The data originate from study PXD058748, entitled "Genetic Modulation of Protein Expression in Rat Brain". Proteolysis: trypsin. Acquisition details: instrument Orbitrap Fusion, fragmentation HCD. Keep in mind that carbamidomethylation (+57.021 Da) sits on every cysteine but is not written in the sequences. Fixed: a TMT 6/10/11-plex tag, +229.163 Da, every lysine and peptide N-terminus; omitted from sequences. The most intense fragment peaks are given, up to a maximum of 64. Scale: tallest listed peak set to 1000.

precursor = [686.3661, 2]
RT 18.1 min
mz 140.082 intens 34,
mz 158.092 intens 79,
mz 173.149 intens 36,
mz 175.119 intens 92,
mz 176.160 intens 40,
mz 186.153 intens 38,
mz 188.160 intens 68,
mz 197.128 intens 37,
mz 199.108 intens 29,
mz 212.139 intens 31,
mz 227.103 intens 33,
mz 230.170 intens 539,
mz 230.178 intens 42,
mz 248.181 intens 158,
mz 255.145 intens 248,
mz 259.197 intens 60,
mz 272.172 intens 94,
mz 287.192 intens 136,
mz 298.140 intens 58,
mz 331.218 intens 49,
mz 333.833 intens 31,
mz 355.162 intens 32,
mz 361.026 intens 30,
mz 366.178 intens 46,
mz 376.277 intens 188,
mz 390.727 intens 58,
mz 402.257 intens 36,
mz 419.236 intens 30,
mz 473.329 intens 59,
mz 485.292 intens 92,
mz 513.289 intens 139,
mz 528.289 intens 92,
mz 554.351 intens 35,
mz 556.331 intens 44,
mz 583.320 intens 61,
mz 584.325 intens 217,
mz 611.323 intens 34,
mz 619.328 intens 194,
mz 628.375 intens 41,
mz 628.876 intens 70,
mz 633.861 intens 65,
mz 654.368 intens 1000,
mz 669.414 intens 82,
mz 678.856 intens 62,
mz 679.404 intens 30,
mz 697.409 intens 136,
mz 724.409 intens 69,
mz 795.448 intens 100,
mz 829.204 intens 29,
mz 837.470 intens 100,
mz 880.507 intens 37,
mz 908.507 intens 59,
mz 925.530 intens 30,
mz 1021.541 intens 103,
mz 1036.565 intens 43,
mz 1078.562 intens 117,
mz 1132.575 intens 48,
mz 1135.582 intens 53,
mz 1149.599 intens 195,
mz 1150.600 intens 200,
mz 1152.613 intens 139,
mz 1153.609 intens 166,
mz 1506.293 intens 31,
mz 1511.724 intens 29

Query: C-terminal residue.
It is arginine (R).

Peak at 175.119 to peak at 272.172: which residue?
With a residue mass of 97.053, proline (P) matches the gap of 97.053.

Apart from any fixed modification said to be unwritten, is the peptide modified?
Yes, the peptide is modified: oxidation on M6.

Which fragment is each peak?
175.119 is y1, 272.172 is y2, 528.289 is y5, 287.192 is b1, 513.289 is b3, 584.325 is b4, 697.409 is b5, 158.092 is y1-NH3, 255.145 is y2-NH3, 611.323 is y6-CH4SO, 724.409 is y7-CH4SO, 795.448 is y8-CH4SO, 1021.541 is y10-CH4SO, 679.404 is b5-H2O, 837.470 is b7-CH4SO, 908.507 is b8-CH4SO, 1036.565 is b9-CH4SO, 259.197 is a1, 485.292 is a3, 556.331 is a4, 669.414 is a5, 654.368 is precursor-CH4SO++, 298.140 is int. PEA, 230.170 is whole tag

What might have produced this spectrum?
GPEALM(ox)GAQPR
Reliability: confident, 99%

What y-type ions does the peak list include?
y1, y2 and y5.

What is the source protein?
RCG51505, isoform CRA_a (Palm3, A6IYB5), residues 382 to 392; the same sequence is also encoded elsewhere (other genes: 1).

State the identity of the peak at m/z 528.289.
The signal at m/z 528.289 is annotated y5: the last 5 residues (GAQPR), charge 1+.